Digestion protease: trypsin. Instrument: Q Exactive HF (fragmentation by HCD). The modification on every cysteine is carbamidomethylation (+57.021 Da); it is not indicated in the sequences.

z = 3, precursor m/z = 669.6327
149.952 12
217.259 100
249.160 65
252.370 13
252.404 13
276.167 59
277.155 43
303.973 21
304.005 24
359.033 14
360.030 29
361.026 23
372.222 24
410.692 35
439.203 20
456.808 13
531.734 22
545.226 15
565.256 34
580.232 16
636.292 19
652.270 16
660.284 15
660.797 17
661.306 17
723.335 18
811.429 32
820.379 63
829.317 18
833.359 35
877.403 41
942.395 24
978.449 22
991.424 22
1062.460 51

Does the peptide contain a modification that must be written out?
The answer is yes: oxidation on M4.

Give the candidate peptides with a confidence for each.
AEHM(ox)ETNLSTGPSASSDTR
Estimated confidence: 0.90

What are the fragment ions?
276.17 [y2+]; 565.26 [y5+]; 636.29 [y6+]; 723.34 [y7+]; 820.38 [y8+]; 410.69 [y8++]; 877.40 [y9+]; 439.20 [y9++]; 978.45 [y10+]; 829.32 [b7+]; 942.40 [b8+]